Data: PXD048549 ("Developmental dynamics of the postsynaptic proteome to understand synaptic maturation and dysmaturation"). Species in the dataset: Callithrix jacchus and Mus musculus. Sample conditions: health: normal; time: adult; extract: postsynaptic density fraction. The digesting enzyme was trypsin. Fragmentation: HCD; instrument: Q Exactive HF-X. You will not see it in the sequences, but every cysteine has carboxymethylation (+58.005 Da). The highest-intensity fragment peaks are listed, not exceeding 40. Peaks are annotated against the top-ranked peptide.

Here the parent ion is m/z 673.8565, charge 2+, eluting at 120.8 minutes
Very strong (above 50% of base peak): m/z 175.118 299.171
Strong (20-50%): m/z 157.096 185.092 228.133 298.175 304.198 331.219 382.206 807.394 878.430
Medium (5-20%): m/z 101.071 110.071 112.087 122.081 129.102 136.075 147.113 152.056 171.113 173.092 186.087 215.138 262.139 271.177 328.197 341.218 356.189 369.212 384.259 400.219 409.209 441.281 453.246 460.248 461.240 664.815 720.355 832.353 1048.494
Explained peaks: {"101.071": "Q immonium", "112.087": "R-NH3 immonium", "171.113": "b2", "175.118": "y1", "186.087": "internal GAG", "228.133": "internal GGL", "271.177": "a4", "299.171": "b4", "328.197": "a5", "356.189": "b5", "720.355": "y7", "807.394": "y8", "878.430": "y9"}
Possible identities:
* LGAGGLASSAATSQR | 0.98
Modified residues: none
Elemental formula: C54H95N19O21
Calculated mass: 1345.6950 Da
Share of listed intensity explained: 49%
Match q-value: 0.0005
Protein: Proline-rich transmembrane protein 1 (PRRT1, U3C7X0)
Organism: Callithrix jacchus
Order not fixed by the main ion series: L1-G2, A3-G4, S9-Q14